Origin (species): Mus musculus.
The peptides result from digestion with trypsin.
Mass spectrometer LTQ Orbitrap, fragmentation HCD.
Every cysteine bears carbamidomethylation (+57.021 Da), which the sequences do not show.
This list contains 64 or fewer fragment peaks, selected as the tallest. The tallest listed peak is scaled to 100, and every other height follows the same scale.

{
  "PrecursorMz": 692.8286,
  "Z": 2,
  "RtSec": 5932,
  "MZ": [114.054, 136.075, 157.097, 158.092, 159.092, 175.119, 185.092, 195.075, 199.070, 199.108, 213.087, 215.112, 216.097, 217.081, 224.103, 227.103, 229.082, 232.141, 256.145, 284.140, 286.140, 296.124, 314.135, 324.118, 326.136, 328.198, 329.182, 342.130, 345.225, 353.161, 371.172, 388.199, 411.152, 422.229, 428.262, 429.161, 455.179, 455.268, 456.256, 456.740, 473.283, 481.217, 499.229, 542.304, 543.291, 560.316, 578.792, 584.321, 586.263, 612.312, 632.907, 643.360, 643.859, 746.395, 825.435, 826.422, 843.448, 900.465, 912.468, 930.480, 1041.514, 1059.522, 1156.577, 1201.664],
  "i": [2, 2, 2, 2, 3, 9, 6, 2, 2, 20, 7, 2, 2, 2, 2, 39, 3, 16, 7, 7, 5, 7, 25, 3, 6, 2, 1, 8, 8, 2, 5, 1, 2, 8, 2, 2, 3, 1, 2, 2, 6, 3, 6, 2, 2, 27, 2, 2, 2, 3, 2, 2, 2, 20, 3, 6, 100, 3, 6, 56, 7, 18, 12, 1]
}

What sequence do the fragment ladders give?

The precursor sits at m/z 692.8286 with charge 2+, so the neutral mass is 1383.643 Da.

The y series goes from the C-terminus, and its starting value is water plus a proton (19.018):
y1 175.119: +156.101 = R
y2 232.141: +57.022 = G
y3 345.225: +113.084 = L/I
y4 473.283: +128.058 = Q
y5 560.316: +87.033 = S
y6 746.395: +186.079 = W
y7 843.448: +97.053 = P
y8 930.480: +87.032 = S
y9 1059.522: +129.042 = E
y10 1156.577: +97.055 = P
Whole peptide (MH+) minus the last y ion: 228.07 = possibly N + N

Here is the b series, read from the N-terminus and starting from a proton (1.007):
b1 114.054: +113.047 = A with the terminal +42.01
b2 229.082: +115.028 = D
b3 326.136: +97.054 = P
b4 455.179: +129.043 = E

The matched peptide is [+42.0106]-ADPESPWSQIGR, calculated mass 1383.642 Da. The masses do not tell L from I, so that choice is not read from the ladders.

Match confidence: 99%
Labelled peaks: {"y1 +R": 175.12, "y2 +G": 232.14, "y3 +I": 345.23, "y4 +Q": 473.28, "y5 +S": 560.32, "y6 +W": 746.40, "y7 +P": 843.45, "y7(2+)": 422.23, "y8 +S": 930.48, "y9 +E": 1059.52, "y10 +P": 1156.58, "y10(2+)": 578.79, "b1 +[+42.0106]-A": 114.05, "b2 +D": 229.08, "b3 +P": 326.14, "b4 +E": 455.18, "y1-17": 158.09, "y2-17": 215.11, "y3-17": 328.20, "y4-17": 456.26, "y5-18": 542.30, "y5-17": 543.29, "y7-18": 825.44, "y7-17": 826.42, "y8-18": 912.47, "y8-18(2+)": 456.74, "y9-18": 1041.51, "internal-SP-28": 157.10, "internal-SP": 185.09, "internal-ES-18": 199.07, "internal-PE-28": 199.11, "internal-DP": 213.09, "internal-SQ": 216.10, "internal-ES": 217.08, "internal-PE": 227.10, "internal-PW-28": 256.15, "internal-PW": 284.14, "internal-PES-18": 296.12, "internal-PES": 314.14, "internal-DPE-18": 324.12, "internal-SQI": 329.18, "internal-DPE": 342.13, "internal-SPW-18": 353.16, "internal-SPW": 371.17, "internal-DPES": 429.16, "internal-PWSQ": 499.23, "internal-PWSQI": 612.31, "W immonium": 159.09}